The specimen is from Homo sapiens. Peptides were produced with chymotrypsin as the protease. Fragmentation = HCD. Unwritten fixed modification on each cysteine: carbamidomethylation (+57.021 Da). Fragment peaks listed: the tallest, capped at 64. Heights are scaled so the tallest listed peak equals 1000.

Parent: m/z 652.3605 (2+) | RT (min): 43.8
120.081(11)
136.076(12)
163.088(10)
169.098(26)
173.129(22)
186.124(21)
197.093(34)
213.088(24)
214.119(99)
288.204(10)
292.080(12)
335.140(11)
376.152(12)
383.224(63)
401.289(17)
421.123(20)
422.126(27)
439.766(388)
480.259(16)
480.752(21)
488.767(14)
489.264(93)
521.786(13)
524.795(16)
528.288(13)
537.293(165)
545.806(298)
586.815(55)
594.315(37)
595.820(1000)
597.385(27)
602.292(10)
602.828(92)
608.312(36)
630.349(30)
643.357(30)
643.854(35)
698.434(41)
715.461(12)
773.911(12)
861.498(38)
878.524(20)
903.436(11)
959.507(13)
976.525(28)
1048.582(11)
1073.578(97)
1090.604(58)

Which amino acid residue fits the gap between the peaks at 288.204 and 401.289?
The step is 113.085; leucine or isoleucine (L/I) has residue mass 113.084 and matches it.

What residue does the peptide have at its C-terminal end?
L/I = leucine or isoleucine.

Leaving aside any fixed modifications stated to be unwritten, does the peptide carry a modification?
Yes. To be listed: deamidation on N4.

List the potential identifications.
VNPN(deam)YTGRIRL, probability 99%

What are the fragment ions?
439.766 y7^2+ | 545.806 y9^2+ | 537.293 y9-NH3^2+ | 214.119 b2 | 1073.578 y9-NH3 | 602.828 y10^2+ | 1090.604 y9 | 586.815 b10^2+ | 698.434 y6-NH3 | 861.498 y7-NH3 | 594.315 y10-NH3^2+ | 643.854 precursor-NH3^2+ | 197.093 b2-NH3 | 643.357 precursor-H2O^2+ | 976.525 y8-NH3 | 597.385 y5-NH3 | 213.088 int. PN(deam) | 186.124 a2 | 878.524 y7 | 401.289 y3 | 488.767 y8-NH3^2+ | 376.152 int. PN(deam)Y | 715.461 y6 | 136.076 imm Y | 903.436 b8 | 288.204 y2

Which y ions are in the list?
y2, y3, y6, y7, y9 and y10.

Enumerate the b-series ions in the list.
b2, b8 and b10.

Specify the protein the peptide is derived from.
Polymeric immunoglobulin receptor (PIGR, P01833), residues 183 to 193.